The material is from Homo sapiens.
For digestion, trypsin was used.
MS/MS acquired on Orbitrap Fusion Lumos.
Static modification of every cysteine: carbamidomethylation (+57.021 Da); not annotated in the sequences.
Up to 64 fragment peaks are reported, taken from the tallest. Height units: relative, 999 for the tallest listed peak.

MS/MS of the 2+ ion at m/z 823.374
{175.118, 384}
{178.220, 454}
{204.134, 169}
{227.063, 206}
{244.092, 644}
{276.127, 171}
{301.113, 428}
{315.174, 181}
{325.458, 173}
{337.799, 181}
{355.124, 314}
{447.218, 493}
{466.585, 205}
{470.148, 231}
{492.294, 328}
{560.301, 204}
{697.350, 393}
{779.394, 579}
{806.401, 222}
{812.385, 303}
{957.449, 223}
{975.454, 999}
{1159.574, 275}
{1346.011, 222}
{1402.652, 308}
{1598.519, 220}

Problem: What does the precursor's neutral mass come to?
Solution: Result 1644.733 Da; calc: (m/z − 1.00728) × 2.

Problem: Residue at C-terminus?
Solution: Lysine, written K.

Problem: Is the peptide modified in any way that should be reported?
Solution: None to report.

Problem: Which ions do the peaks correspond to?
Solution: 204.134 [y2 +GK]; 447.218 [y4 +NE]; 560.301 [y5 +I]; 812.385 [y7 +DH]; 975.454 [y8 +Y]; 1159.574 [y10 +AI]; 1402.652 [y13 +GAD]; 244.092 [b2 +DQ]; 301.113 [b3 +G]; 957.449 [y8-H2O]; 227.063 [b2-NH3]; 355.124 [b4-NH3]; 470.148 [b5-NH3]

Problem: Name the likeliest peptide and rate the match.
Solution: DQGADAIYDHINEGK (prob. 99%)

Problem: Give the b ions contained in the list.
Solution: b2 and b3.

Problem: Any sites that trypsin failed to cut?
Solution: Zero.

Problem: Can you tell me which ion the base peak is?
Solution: The peak at m/z 975.454 comes from y8, that is, the last 8 residues (YDHINEGK), charge 1+.